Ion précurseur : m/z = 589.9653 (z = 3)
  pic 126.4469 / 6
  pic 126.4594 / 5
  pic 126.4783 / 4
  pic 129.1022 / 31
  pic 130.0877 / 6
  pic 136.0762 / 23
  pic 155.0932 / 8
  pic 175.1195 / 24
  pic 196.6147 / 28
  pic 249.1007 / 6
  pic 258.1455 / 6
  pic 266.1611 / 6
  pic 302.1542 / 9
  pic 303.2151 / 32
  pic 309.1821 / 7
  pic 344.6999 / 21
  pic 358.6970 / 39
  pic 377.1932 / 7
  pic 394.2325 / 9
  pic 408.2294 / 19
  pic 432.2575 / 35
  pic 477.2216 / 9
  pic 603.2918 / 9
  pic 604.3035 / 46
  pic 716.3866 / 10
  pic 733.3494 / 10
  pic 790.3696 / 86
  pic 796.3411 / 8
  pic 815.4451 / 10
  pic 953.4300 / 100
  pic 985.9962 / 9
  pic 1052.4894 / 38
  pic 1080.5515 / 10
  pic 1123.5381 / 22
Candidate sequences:
* HKEHIAVYGEGN[+0.9840]EKR (secure, 98%)
Modified residues: deamidation on N12; Chemical formula: C76H118N24O25; Calculated monoisotopic mass: 1766.8700 Da; Bonds covered: 10 of 14; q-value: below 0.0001; Protein match: Glutamine synthetase (SMACR_09041, A0A8S8ZJC2); Protein positions: 284-298; Protein's organism: Sordaria macrospora; Neutral mass: 1766.874 Da
Matched peaks: 136.0762 = immonium Y; 175.1195 = y_1; 258.1455 = internal-KE; 266.1611 = b_2; 303.2151 = y_2; 358.6970 = b_6 2+; 377.1932 = b_3-H2O; 408.2294 = b_7 2+; 432.2575 = y_3; 477.2216 = y_8 2+; 604.3035 = y_5; 716.3866 = b_6; 733.3494 = y_6; 790.3696 = y_7; 815.4451 = b_7; 953.4300 = y_8; 1052.4894 = y_9; 1123.5381 = y_10

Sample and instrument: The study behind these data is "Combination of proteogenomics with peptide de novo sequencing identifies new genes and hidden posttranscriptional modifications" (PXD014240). Sample organism: Sordaria macrospora. enzyme=trypsin.